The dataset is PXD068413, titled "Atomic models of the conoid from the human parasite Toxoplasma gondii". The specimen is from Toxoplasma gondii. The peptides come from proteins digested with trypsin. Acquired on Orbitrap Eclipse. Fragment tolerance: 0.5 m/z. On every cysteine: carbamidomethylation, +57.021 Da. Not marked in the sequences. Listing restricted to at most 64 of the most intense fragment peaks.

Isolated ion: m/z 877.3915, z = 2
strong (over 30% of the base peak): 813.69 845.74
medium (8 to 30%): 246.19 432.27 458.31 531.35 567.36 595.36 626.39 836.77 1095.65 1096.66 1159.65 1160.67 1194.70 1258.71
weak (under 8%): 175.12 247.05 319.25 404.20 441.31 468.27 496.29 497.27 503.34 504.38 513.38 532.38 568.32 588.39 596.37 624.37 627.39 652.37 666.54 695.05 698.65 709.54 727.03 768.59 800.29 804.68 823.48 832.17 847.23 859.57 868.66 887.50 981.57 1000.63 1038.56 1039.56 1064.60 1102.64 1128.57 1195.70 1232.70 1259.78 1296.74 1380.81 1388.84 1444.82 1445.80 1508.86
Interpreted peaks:
175.12: y1 +R
246.19: y2 +A
458.31: y4 +PD
626.39: y6 +PA
887.50: y9 +GGM(ox)
1102.64: y12 +GGT
1159.65: y13 +G
1258.71: y14 +V
698.65: y15 2+ +H
727.03: y16 2+ +G
496.29: b5
595.36: b6 +V
652.37: b7 +G
981.57: b12
1128.57: b13 +M(ox)
1296.74: b15 +PA
441.31: y4-NH3
468.27: a5
567.36: a6
624.37: a7
868.66: parent-H2O 2+
497.27: b5 isotope
596.37: b6 isotope
627.39: y6 isotope
1160.67: y13 isotope
1259.78: y14 isotope
Possible peptides:
  GPM(ox)GHVGGGTGGM(ox)PAPDAR - 0.99
Formula: C70H112N24O25S2; Mass error: +0.7 ppm; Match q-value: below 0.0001; Protein match: Uncharacterized protein (TGME49_232130, A0A125YLA3); Order not fixed by the main ion series: G1-M3, G8-T10, P14-A15, P16-D17